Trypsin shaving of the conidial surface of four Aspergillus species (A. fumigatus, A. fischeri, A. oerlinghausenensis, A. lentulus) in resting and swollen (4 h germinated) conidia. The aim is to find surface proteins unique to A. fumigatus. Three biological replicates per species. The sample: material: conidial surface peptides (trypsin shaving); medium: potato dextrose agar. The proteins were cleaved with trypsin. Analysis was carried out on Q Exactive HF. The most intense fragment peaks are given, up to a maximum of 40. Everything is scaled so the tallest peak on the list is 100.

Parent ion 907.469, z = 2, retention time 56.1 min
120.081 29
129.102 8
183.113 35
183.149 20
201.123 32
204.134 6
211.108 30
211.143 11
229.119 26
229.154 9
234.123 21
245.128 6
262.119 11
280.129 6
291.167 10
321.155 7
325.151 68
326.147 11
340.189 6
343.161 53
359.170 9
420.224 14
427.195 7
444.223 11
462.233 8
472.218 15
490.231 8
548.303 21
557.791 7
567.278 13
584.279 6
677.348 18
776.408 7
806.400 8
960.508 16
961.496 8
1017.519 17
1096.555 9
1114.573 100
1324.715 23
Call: EVNFPLPGPSVEGSLSGK (0.99)
Explained intensity: 83%
Cleavages seen: 11 of 17
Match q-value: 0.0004
Assigned peaks: y2+ (204.134); y3+ (291.167); y6+ (548.303); y7+ (677.348); y8+ (776.408); y10+ (960.508); y11+ (1017.519); y12+ (1114.573); y12++ (557.791); y14+ (1324.715); b2+ (229.119); b3+ (343.161); b4+ (490.231); y1-H2O+ (129.102); y12-H2O+ (1096.555); b2-H2O+ (211.108); b3-H2O+ (325.151); b4-H2O+ (472.218); a2+ (201.123); a4+ (462.233); int PL-CO (183.149); int PL (211.143); int NF-CO (234.123); int FP (245.128); int NF (262.119); int NFP (359.170); int PGPSVE (567.278); imm. F (120.081)